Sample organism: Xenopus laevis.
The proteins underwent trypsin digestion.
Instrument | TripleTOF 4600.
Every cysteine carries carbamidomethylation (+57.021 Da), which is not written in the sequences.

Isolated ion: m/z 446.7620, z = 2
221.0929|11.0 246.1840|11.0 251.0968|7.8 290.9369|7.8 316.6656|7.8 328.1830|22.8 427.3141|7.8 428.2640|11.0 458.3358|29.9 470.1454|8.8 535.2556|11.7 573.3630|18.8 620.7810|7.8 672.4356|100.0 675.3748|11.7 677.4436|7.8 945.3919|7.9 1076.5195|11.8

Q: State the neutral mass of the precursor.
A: 891.509 Da, obtained as 2 × (m/z − 1.00728).

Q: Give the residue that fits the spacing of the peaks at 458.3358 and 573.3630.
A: A difference of 115.0272 is observed; it matches aspartate (D), residue mass 115.0269.

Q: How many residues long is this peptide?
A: The peptide has 8 residues.

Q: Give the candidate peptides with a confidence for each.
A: GYVDLVVK - 99%

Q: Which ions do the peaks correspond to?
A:
| m/z | ion |
|---|---|
| 672.44 | y_6 |
| 458.34 | y_4 |
| 573.36 | y_5 |
| 221.09 | b_2 |
| 246.18 | y_2 |

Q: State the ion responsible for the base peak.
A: m/z 672.4356: y_6, the last 6 residues (VDLVVK), charge 1+.

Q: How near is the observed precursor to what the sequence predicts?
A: Compared with the calculated m/z (446.7606), the error amounts to +3.2 ppm.